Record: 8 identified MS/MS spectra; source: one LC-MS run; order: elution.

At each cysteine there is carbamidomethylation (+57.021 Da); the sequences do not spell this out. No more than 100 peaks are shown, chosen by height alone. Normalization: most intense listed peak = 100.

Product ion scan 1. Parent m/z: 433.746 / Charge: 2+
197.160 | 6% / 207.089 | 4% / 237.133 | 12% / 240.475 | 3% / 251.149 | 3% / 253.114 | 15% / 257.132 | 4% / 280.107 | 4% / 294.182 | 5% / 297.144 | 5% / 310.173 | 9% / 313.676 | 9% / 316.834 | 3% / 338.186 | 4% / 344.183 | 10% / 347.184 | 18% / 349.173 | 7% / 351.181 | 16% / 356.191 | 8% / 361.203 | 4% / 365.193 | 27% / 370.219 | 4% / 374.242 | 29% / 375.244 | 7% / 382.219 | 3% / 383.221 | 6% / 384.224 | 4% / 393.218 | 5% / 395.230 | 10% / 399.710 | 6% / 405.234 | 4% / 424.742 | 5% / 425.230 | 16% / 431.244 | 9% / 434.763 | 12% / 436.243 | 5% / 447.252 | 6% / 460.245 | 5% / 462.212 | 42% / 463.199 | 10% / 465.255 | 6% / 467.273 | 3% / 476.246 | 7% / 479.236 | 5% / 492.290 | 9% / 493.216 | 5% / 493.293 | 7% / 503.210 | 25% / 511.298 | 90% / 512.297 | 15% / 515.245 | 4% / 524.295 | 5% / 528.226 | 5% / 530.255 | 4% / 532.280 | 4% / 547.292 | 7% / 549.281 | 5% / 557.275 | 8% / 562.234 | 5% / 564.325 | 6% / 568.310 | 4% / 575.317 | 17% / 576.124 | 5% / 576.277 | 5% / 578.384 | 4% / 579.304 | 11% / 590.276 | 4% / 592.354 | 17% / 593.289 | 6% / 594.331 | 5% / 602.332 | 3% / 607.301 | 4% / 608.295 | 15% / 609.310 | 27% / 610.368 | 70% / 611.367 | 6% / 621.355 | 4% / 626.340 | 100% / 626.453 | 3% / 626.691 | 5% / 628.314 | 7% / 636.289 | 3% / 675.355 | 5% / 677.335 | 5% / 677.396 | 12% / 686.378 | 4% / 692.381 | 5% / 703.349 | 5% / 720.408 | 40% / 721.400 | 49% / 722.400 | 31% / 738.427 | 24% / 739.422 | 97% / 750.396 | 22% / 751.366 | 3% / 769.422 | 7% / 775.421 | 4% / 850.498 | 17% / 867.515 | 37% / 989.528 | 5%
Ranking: {"GAQVHNLK": 0.99}
Modified residues: none | Chemical formula: C37H63N13O11 | Share of listed intensity explained: 34% | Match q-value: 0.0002
Fragment matches:
m/z 338.186: b4-H2O
m/z 351.181: internal-VHN
m/z 356.191: b4
m/z 361.203: y6-NH3^2+
m/z 365.193: internal-QVH
m/z 374.242: y3
m/z 375.244: y3 13C
m/z 405.234: y7^2+
m/z 424.742: parent-H2O^2+
m/z 425.230: parent-NH3^2+
m/z 479.236: internal-QVHN
m/z 511.298: y4
m/z 512.297: y4 13C
m/z 579.304: a6
m/z 590.276: b6-NH3
m/z 607.301: b6
m/z 610.368: y5
m/z 611.367: y5 13C
m/z 703.349: b7-NH3
m/z 721.400: y6-NH3
m/z 722.400: y6-NH3 13C
m/z 738.427: y6

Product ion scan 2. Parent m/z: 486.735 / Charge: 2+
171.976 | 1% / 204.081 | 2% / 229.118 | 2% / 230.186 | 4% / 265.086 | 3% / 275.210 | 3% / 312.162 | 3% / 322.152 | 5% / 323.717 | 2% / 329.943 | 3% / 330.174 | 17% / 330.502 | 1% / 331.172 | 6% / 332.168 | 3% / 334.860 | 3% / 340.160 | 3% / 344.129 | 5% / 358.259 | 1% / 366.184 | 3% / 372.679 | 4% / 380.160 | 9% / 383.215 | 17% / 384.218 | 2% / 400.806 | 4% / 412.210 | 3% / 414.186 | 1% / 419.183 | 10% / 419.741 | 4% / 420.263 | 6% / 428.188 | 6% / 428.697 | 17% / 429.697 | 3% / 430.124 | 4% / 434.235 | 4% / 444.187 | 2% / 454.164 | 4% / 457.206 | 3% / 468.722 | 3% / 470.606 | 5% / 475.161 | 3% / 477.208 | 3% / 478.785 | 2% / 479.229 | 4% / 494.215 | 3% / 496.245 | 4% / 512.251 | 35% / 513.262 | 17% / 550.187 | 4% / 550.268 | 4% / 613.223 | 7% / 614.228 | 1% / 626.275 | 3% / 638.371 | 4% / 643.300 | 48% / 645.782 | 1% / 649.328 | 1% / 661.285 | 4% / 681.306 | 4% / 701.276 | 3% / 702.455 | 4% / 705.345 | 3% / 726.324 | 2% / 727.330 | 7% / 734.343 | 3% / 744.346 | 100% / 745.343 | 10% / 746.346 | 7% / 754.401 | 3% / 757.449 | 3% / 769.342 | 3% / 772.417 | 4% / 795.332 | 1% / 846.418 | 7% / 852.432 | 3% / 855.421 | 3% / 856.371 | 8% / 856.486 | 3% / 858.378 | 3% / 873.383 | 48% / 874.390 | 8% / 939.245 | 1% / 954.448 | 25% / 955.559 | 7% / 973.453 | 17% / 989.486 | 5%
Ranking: {"VETMEHAR": 0.99}
Modified residues: none | Chemical formula: C39H65N13O14S | Share of listed intensity explained: 51% | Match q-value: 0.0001
Fragment matches:
m/z 229.118: b2
m/z 322.152: y5^2+
m/z 366.184: y3-NH3
m/z 372.679: y6^2+
m/z 383.215: y3
m/z 384.218: y3 13C
m/z 428.188: y7-H2O^2+
m/z 512.251: y4
m/z 626.275: y5-NH3
m/z 643.300: y5
m/z 726.324: y6-H2O
m/z 727.330: y6-NH3
m/z 744.346: y6
m/z 745.343: y6 13C
m/z 746.346: y6 13C2
m/z 856.371: y7-NH3
m/z 873.383: y7
m/z 874.390: y7 13C

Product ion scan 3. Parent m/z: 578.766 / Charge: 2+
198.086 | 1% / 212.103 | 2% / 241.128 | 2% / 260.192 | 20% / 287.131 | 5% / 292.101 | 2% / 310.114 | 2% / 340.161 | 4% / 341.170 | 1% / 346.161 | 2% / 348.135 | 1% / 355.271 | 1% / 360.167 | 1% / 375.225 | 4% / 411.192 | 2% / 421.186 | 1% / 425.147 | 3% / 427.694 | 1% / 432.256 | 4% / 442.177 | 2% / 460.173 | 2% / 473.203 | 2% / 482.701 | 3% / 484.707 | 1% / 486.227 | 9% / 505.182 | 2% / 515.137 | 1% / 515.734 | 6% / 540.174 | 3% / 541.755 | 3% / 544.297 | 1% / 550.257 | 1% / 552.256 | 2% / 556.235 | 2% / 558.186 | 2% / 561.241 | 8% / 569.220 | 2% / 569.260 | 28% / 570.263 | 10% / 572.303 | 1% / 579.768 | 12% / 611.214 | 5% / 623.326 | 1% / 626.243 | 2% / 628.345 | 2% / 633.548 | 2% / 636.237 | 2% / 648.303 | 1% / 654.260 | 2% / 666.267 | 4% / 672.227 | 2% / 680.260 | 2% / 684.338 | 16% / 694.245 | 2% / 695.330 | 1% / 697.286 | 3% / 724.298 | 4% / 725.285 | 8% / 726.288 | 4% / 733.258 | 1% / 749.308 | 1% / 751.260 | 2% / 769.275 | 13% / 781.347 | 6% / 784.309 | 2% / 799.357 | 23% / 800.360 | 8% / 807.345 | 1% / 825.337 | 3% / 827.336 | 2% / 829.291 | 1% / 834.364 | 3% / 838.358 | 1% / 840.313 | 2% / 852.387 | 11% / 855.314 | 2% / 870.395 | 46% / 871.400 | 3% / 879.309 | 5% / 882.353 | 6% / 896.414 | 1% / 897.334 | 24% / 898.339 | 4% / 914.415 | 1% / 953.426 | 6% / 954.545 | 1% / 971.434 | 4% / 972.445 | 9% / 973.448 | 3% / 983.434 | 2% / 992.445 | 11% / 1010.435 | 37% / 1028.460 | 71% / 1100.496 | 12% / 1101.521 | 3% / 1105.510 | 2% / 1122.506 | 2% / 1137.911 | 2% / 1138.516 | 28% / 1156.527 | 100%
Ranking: {"GAGTADDHGDLK": 0.99}
Modified residues: none | Chemical formula: C46H73N15O20 | Share of listed intensity explained: 61% | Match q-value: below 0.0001
Fragment matches:
m/z 260.192: y2
m/z 287.131: b4
m/z 310.114: internal-DHG
m/z 340.161: b5-H2O
m/z 375.225: y3
m/z 473.203: b6
m/z 486.227: y9^2+
m/z 550.257: y11^2+
m/z 684.338: y6
m/z 697.286: a8
m/z 725.285: b8
m/z 726.288: b8 13C
m/z 781.347: y7-H2O
m/z 799.357: y7
m/z 800.360: y7 13C
m/z 852.387: y8-H2O
m/z 870.395: y8
m/z 871.400: y8 13C
m/z 879.309: b10-H2O
m/z 897.334: b10
m/z 898.339: b10 13C
m/z 953.426: y9-H2O
m/z 971.434: y9
m/z 1010.435: b11
m/z 1028.460: y10
m/z 1156.527: parent

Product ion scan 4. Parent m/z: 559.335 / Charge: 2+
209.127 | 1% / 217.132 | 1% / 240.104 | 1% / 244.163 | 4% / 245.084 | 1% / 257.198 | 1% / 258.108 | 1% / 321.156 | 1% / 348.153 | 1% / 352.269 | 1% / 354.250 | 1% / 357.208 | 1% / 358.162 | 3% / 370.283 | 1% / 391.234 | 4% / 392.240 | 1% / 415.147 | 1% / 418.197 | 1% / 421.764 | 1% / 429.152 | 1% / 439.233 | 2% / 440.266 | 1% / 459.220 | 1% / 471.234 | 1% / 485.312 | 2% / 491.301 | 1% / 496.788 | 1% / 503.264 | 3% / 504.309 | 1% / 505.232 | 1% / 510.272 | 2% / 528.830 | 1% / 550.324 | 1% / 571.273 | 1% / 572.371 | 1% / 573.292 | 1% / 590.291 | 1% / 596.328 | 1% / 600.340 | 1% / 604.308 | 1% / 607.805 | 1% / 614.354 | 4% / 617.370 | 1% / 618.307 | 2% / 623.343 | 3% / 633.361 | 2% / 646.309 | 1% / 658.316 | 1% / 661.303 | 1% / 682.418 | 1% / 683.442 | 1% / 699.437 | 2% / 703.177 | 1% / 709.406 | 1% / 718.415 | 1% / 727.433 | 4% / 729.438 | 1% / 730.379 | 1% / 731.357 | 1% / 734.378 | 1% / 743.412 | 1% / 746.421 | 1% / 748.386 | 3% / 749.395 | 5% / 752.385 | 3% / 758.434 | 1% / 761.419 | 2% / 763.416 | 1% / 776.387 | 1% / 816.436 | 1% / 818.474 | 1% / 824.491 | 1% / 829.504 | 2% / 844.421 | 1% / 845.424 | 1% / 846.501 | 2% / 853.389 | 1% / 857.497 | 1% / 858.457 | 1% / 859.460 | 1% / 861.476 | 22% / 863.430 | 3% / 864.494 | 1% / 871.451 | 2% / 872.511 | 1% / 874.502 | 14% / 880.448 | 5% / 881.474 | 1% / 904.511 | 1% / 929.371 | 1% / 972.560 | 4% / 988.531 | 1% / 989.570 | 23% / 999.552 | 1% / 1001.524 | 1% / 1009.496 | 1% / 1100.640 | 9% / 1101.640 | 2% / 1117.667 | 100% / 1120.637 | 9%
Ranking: {"KKIDEIFPK": 0.99}
Modified residues: none | Chemical formula: C53H88N12O14 | Share of listed intensity explained: 64% | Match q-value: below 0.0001
Fragment matches:
m/z 244.163: y2
m/z 257.198: b2
m/z 352.269: b3-H2O
m/z 358.162: internal-IDE
m/z 370.283: b3
m/z 391.234: y3
m/z 392.240: y3 13C
m/z 485.312: b4
m/z 504.309: y4
m/z 505.232: internal-DEIF
m/z 550.324: parent-H2O^2+
m/z 614.354: b5
m/z 633.361: y5
m/z 699.437: a6
m/z 727.433: b6
m/z 730.379: y6-H2O
m/z 731.357: y6-NH3
m/z 748.386: y6
m/z 861.476: y7
m/z 874.502: b7
m/z 989.570: y8
m/z 1117.667: parent

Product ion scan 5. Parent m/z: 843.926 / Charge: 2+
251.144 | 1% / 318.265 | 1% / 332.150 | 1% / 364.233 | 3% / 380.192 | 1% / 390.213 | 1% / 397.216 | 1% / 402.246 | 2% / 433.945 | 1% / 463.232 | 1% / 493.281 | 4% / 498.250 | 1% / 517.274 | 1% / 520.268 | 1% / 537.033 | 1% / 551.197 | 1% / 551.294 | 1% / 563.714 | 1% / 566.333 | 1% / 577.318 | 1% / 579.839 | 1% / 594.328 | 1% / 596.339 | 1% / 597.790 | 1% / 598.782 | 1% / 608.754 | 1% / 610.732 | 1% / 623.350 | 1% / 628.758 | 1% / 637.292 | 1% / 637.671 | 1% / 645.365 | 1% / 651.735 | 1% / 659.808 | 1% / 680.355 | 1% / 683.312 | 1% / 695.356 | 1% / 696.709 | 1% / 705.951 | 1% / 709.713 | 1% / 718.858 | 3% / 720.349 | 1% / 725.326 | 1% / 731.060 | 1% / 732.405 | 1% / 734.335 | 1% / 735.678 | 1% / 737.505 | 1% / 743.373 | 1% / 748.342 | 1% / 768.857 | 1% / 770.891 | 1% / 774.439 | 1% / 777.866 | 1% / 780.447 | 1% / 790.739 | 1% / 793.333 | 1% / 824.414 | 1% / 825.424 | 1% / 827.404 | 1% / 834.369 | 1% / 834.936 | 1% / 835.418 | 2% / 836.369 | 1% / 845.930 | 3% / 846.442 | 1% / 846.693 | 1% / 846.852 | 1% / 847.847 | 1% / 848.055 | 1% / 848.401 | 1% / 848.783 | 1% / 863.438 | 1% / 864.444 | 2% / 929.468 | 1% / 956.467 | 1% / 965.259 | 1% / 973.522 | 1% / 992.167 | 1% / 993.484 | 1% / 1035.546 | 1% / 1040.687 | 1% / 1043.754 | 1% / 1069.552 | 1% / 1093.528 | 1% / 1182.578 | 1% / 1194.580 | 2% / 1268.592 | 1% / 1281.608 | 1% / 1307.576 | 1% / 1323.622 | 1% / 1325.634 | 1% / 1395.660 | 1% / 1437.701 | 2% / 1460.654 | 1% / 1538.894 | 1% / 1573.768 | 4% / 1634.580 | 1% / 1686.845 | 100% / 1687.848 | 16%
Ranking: {"LHIETTEMSKDNIR": 0.90}
Modified residues: none | Chemical formula: C70H119N21O25S | Share of listed intensity explained: 80% | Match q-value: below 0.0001
Fragment matches:
m/z 364.233: b3
m/z 402.246: y3
m/z 493.281: b4
m/z 517.274: y4
m/z 566.333: a5
m/z 594.328: b5
m/z 597.790: y10^2+
m/z 645.365: y5
m/z 718.858: y12^2+
m/z 732.405: y6
m/z 824.414: b7
m/z 835.418: parent-NH3^2+
m/z 863.438: y7
m/z 1093.528: y9
m/z 1194.580: y10
m/z 1268.592: b11-NH3
m/z 1323.622: y11
m/z 1573.768: y13
m/z 1686.845: parent
m/z 1687.848: parent 13C

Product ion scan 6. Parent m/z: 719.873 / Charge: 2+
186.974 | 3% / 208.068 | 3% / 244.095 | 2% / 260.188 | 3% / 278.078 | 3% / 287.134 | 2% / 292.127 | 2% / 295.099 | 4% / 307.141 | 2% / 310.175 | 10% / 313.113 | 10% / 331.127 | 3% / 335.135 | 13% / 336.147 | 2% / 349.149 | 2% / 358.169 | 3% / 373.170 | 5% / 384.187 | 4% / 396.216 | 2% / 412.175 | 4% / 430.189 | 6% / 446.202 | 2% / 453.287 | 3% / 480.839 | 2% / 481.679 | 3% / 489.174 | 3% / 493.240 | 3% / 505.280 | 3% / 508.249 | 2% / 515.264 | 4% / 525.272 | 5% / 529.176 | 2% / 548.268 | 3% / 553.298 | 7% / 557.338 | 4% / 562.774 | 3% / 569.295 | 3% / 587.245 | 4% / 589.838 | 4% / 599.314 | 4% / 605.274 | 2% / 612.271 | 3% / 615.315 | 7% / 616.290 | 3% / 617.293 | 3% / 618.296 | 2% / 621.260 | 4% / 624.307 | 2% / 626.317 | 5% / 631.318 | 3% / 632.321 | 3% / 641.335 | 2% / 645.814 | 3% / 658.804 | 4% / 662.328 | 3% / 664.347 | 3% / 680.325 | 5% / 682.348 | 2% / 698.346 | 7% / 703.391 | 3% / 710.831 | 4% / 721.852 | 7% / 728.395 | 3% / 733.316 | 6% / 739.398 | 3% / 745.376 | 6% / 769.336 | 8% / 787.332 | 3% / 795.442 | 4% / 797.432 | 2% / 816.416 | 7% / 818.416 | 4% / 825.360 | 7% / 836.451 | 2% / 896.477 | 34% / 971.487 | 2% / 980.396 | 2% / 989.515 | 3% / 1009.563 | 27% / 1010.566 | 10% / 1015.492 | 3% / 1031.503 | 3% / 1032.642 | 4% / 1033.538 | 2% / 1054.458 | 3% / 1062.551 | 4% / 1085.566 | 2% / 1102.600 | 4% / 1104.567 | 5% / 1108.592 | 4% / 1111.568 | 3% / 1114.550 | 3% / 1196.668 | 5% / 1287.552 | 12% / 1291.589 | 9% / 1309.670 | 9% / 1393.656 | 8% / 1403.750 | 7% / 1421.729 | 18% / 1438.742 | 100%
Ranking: {"ENSVITLEKDYK": 0.99}
Modified residues: none | Chemical formula: C63H103N15O23 | Share of listed intensity explained: 41% | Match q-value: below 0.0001
Fragment matches:
m/z 244.095: b2
m/z 310.175: y2
m/z 313.113: b3-H2O
m/z 331.127: b3
m/z 412.175: b4-H2O
m/z 430.189: b4
m/z 505.280: y8^2+
m/z 525.272: b5-H2O
m/z 553.298: y4
m/z 626.317: b6-H2O
m/z 682.348: y5
m/z 739.398: b7-H2O
m/z 795.442: y6
m/z 896.477: y7
m/z 1009.563: y8
m/z 1010.566: y8 13C
m/z 1111.568: b10-H2O
m/z 1438.742: parent

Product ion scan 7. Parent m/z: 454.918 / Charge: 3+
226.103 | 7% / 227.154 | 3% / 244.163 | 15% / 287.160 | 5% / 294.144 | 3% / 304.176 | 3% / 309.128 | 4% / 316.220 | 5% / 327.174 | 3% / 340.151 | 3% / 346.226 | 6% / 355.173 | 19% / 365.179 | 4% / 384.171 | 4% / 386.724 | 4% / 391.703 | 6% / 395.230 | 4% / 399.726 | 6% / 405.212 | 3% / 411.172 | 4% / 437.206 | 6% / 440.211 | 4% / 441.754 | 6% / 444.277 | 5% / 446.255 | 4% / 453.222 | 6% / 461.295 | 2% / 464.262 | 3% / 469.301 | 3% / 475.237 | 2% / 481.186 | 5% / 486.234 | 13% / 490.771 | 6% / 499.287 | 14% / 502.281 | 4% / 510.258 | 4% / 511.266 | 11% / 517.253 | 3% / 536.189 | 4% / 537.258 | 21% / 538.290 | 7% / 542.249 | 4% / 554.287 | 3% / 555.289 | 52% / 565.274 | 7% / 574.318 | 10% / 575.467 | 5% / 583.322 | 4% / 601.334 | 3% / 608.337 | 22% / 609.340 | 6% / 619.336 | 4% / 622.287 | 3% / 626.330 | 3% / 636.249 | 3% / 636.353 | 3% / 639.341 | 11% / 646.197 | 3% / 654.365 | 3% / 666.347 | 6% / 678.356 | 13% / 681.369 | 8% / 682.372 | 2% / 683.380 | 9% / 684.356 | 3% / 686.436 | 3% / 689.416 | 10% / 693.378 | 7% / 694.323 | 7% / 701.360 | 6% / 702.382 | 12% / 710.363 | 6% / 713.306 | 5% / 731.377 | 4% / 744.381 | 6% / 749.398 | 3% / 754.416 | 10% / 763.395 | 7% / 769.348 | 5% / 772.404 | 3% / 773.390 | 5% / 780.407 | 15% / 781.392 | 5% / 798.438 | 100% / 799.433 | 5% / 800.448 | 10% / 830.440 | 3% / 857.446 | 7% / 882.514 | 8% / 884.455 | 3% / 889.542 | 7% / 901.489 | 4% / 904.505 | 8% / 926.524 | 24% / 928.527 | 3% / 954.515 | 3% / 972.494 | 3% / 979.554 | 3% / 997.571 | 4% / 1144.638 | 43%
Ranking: {"FAFAKPQEVTPK": 0.99}
Modified residues: none | Chemical formula: C65H99N15O17 | Share of listed intensity explained: 34% | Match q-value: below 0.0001
Fragment matches:
m/z 244.163: y2
m/z 287.160: y5^2+
m/z 399.726: y7^2+
m/z 444.277: y4
m/z 490.771: y9-NH3^2+
m/z 499.287: y9^2+
m/z 608.337: y11^2+
m/z 683.380: y6-H2O
m/z 684.356: y6-NH3
m/z 772.404: b7-H2O
m/z 773.390: b7-NH3
m/z 798.438: y7
m/z 926.524: y8
m/z 979.554: y9-H2O
m/z 997.571: y9
m/z 1144.638: y10

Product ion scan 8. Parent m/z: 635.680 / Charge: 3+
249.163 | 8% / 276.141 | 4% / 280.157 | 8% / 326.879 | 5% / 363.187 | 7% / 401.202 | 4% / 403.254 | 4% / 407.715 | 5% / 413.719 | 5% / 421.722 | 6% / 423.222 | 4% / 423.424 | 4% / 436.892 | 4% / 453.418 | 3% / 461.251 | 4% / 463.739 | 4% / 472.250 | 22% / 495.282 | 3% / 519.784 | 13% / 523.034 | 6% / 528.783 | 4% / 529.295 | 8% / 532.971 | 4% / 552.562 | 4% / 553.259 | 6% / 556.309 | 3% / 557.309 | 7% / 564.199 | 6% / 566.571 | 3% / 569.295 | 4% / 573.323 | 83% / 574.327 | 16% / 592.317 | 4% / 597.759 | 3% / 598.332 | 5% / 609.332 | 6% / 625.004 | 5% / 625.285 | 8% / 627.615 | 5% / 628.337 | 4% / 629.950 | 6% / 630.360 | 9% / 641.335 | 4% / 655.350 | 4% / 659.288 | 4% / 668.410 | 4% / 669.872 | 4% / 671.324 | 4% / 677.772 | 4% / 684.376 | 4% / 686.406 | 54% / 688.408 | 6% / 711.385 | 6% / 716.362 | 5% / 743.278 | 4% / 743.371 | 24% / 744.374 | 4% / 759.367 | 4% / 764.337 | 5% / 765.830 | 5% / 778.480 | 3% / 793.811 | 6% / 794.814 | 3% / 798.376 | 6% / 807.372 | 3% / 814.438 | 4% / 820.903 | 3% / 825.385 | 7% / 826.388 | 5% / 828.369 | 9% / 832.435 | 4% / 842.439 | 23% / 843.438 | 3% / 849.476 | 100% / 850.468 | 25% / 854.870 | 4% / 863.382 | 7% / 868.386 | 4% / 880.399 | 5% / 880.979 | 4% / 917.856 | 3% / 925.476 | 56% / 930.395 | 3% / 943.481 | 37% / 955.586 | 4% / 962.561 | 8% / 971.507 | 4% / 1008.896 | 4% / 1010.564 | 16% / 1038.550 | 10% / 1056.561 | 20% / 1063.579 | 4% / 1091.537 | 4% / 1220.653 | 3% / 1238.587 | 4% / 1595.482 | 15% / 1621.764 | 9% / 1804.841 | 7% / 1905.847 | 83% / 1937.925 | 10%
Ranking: {"KNNTVADVTIYLPLDTK": 0.99}
Modified residues: none | Chemical formula: C85H141N21O28 | Share of listed intensity explained: 52% | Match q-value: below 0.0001
Fragment matches:
m/z 363.187: y3
m/z 421.722: b8^2+
m/z 463.739: b9-NH3^2+
m/z 472.250: b9^2+
m/z 519.784: b10-H2O^2+
m/z 528.783: b10^2+
m/z 557.309: b5
m/z 573.323: y5
m/z 574.327: y5 13C
m/z 628.337: b6
m/z 630.360: y11-H2O^2+
m/z 668.410: y6-H2O
m/z 686.406: y6
m/z 743.371: b7
m/z 744.374: b7 13C
m/z 814.438: a8
m/z 832.435: y7-NH3
m/z 842.439: b8
m/z 843.438: b8 13C
m/z 849.476: y7
m/z 925.476: b9-H2O
m/z 943.481: b9
m/z 962.561: y8
m/z 1038.550: b10-H2O
m/z 1056.561: b10

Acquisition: Sample from Flavobacterium johnsoniae. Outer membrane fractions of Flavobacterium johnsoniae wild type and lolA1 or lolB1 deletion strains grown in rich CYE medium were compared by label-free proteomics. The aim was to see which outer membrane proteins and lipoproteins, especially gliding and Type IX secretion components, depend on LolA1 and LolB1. Proteolytic enzyme: trypsin. MS instrument: timsTOF Pro.